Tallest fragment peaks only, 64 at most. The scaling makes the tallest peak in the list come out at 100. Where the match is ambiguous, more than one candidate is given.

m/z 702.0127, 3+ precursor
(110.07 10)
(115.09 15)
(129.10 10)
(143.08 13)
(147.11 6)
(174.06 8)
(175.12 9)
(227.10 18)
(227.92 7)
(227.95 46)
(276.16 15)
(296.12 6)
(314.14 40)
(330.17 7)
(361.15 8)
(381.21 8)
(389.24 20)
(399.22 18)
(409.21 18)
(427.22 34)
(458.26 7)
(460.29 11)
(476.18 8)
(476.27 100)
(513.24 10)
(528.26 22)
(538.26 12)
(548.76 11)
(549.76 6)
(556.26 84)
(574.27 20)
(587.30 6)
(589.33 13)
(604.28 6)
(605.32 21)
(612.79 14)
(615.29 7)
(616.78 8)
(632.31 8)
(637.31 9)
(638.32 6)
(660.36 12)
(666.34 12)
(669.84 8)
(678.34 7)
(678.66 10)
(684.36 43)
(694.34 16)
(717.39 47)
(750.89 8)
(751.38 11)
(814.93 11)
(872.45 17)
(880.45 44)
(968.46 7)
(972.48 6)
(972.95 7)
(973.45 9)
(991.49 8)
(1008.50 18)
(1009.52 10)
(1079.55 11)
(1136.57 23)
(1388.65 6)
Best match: AAW[Dioxidation]DKIGGHGAQYGAEALTR
Reliability: 90%
Mods: dioxidation on W3 | Elemental formula: C91H138N28O30 | Calculated monoisotopic mass: 2103.0134 Da | Mass error: +1.4 ppm | Intensity explained: 36% | Bond coverage: 15 of 19 | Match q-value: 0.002 | Order taken from the database: A17-T19
Marked peaks: 110.07 = imm(H) | 115.09 = a2 | 143.08 = b2 | 175.12 = y1 | 361.15 = b3 | 460.29 = y4 | 476.18 = b4 | 513.24 = b10^2 | 548.76 = b11^2 | 589.33 = y5 | 612.79 = b12^2 | 637.31 = y12^2 | 660.36 = y6 | 694.34 = y14^2 | 717.39 = y7 | 750.89 = y15^2 | 814.93 = y16^2 | 872.45 = y17^2 | 880.45 = y8 | 968.46 = b9 | 972.48 = y18-H2O^2 | 972.95 = y18-NH3^2 | 973.45 = y18-NH3^2 iso1 | 991.49 = y9-NH3 | 1008.50 = y9 | 1079.55 = y10 | 1136.57 = y11

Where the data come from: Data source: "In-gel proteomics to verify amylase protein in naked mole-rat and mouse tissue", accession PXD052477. Species listed for the study: Mus musculus and Heterocephalus glaber. The sample: extract: in-gel tryptic digest. Proteins were digested with trypsin. MS2 spectra: HCD, acquired on Orbitrap Exploris 480.